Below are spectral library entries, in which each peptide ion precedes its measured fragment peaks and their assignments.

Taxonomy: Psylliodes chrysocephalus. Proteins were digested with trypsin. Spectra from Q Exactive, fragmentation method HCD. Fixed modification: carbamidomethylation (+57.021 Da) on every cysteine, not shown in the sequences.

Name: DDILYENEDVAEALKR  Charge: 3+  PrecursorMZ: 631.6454
136.076 72 Y immonium
143.118 16
159.092 18
175.119 26 y1
183.077 21
185.055 17
186.124 51
200.103 45
203.066 16 a2
214.119 19
215.139 19
231.061 49 b2
244.092 18 int. EN
249.159 38 int. LY-CO
265.119 24 int. YE-CO
277.155 23 int. LY
293.113 22 int. YE
316.149 25 a3
329.145 20
344.145 90 b3
480.695 19
487.334 23 y4
572.803 33 y10 2+
602.309 16
616.379 20 y5
623.319 23
628.318 24 y11-H2O 2+
637.322 53 y11 2+
687.416 58 y6
718.855 100 y12 2+
775.396 51 y13 2+
775.898 53 y13 2+ isotope
786.486 28 y7
820.402 24
901.512 33 y8
933.490 16
960.381 62
1030.558 18 y9
1062.527 25
1144.598 33 y10
How sure: 0.99

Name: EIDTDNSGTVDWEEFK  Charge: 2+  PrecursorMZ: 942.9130
130.086 9 y1-NH3
147.113 21 y1
185.165 9
189.087 15 int. DT-CO
197.128 35
199.072 11 int. DT-H2O
215.139 100 a2
217.082 23 int. DT
225.123 34 b2-H2O
243.134 21 b2
263.139 17
294.181 43 y2
314.098 14 int. DTD-H2O
332.106 9 int. DTD
340.150 42 b3-H2O
342.202 8
358.161 10 b3
405.214 19 y3-H2O
423.177 8
423.223 18 y3
441.198 24 b4-H2O
446.150 9 int. DTDN
538.205 12
552.266 33 y4
556.225 11 b5-H2O
738.345 50 y5
757.301 14 b7-H2O
853.372 65 y6
952.440 31 y7
1053.488 20 y8
1110.510 62 y9
1197.544 44 y10
1294.568 11 y11-NH3
1311.584 34 y11
1361.584 12
1409.589 9 y12-NH3
1426.608 27 y12
1527.666 18 y13
1625.674 8
1642.691 26 y14
How sure: 0.99

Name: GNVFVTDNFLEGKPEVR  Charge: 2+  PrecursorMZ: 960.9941
172.072 58 b2
175.119 19 y1
204.086 11
226.119 11
243.145 17 a3
271.140 95 b3
274.187 29 y2
287.134 25
358.172 57
362.204 17
373.186 18
390.214 17 a4
418.209 37 b4
426.235 11
471.255 15
489.283 16 a5
500.285 100 y4
517.278 20 b5
685.400 43 y6
702.861 19 y12 2+
735.346 24
752.396 18 y13 2+
814.444 29 y7
825.929 28 y14 2+
834.407 16
905.455 20
927.525 35 y8
951.476 20
951.970 32
992.482 28
1074.597 20 y9
1093.529 53
1188.637 36 y10
1192.597 32
1263.636 31
1303.661 29 y11
1404.710 98 y12
1449.700 51
1503.779 48 y13
1650.836 18 y14
How sure: 0.99